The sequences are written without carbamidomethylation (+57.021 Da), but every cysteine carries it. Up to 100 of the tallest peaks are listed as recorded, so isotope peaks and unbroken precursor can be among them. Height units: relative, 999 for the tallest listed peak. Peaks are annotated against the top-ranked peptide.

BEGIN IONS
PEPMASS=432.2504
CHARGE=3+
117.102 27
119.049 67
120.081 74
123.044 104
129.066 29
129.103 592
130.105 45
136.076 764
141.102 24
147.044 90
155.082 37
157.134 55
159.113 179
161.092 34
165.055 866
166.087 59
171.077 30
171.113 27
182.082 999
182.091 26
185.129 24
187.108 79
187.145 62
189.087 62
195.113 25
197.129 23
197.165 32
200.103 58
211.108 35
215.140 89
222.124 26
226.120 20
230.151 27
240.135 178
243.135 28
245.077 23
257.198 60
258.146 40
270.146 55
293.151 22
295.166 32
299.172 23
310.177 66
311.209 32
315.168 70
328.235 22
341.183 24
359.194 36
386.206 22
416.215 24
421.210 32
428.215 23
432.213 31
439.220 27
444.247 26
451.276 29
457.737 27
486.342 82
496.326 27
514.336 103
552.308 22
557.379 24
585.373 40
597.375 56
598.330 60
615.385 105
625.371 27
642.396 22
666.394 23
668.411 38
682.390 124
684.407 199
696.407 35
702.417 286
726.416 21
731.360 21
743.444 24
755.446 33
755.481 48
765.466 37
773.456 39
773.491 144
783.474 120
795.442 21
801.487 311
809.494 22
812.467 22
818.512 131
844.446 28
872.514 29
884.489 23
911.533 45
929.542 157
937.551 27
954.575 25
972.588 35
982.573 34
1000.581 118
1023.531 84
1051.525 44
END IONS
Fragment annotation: 129.103 b2++ | 136.076 immonium Y | 157.134 AI-CO internal | 159.113 SV-CO internal | 161.092 TS-CO internal | 171.077 TS-H2O internal | 182.082 y1 | 185.129 AI internal | 187.108 SV internal | 187.145 IT-CO internal | 189.087 TS internal | 197.129 IT-H2O internal | 200.103 QA internal | 215.140 IT internal | 240.135 GSI-H2O internal | 257.198 b2 | 258.146 GSI internal | 295.166 y2 | 299.172 VQA internal | 315.168 SVQ internal | 359.194 GSIT internal | 386.206 SVQA internal | 416.215 TSVQ internal | 486.342 a5 | 496.326 b5-H2O | 514.336 b5 | 597.375 b6-H2O | 615.385 b6 | 684.407 b7-H2O | 702.417 b7 | 773.491 a8 | 783.474 b8-H2O | 801.487 b8 | 911.533 b9-H2O | 929.542 b9 | 972.588 a10 | 982.573 b10-H2O | 1000.581 b10
Candidates: {"KKGSITSVQAIY": "99%"}
Modified residues: none
Precursor error: +0.1 ppm
Explained intensity: 63%
Neutral mass: 1293.729 Da
Cleavage: one end was not made by the enzyme
Residues the ladder does not order: G3-I5

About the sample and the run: Taxonomy: Caenorhabditis elegans. Sample conditions: strain: syp-4::ha(ie29); gfp::cosa-1(meIs8); genotype: HA-tagged SYP-4, GFP-tagged COSA-1; material: meiotic nuclei from germline; time: young adult (48 hours after L1); medium: peptone-enriched nematode growth medium with E. coli OP50; treatment: bait: anti-HA antibody (SYP-4::HA); extract: anti-HA immunoprecipitation, in-gel digestion. Cleavage enzyme: chymotrypsin.